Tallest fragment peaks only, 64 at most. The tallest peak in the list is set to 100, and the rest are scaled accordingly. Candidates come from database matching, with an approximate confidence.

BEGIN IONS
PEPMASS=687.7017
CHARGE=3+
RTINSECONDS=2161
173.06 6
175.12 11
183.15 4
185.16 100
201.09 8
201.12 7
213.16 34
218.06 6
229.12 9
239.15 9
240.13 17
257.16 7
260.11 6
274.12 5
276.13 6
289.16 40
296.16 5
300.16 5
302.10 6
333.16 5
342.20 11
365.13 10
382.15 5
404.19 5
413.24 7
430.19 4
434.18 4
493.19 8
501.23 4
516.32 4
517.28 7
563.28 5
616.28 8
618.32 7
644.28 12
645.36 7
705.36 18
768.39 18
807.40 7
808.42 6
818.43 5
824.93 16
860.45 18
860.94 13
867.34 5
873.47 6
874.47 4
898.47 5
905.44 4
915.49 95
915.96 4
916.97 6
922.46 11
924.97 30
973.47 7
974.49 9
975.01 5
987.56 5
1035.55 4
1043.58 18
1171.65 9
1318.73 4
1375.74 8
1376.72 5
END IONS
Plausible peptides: {"LVEALC[Carbamidomethyl]GFQKPISTLDNR": "secure, 99%"}
Chemical formula: C90H149N25O28S; Theoretical neutral mass: 2060.0725 Da; Explained intensity: 74%; Cleavages seen: 17 of 17; Taxon: Homo sapiens; Observed mass: 2060.083 Da; Specificity: one end was not made by the enzyme
Ion assignments:
175.12,y1
185.16,a2
201.09,internal-EA
201.12,internal-IS
213.16,b2
218.06,internal-C[Carbamidomethyl]G
229.12,internal-VE
257.16,internal-QK
274.12,internal-LC[Carbamidomethyl]
276.13,internal-FQ
289.16,y2
300.16,internal-VEA
333.16,internal-GFQ
342.20,b3
365.13,internal-C[Carbamidomethyl]GF
404.19,y3
413.24,b4
493.19,internal-C[Carbamidomethyl]GFQ
517.28,y4
618.32,y5
705.36,y6
768.39,y13(2+)
818.43,y7
824.93,y14(2+)
860.45,y15(2+)
898.47,y8-17
915.49,y8
915.96,y16-18(2+)
924.97,y16(2+)
974.49,y17(2+)
1043.58,y9
1171.65,y10
1318.73,y11
1375.74,y12

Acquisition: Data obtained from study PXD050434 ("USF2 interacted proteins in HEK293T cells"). The sample was taken from Homo sapiens. The sample: strain: HEK293T; material: cells; genotype: overexpression of GFP-USF2; treatment: GFP-Trap pull-down (bait GFP-USF2); extract: GFP-Trap eluate. Digestion enzyme: trypsin. Tandem mass spectra were obtained on Orbitrap Exploris 240 by means of HCD fragmentation.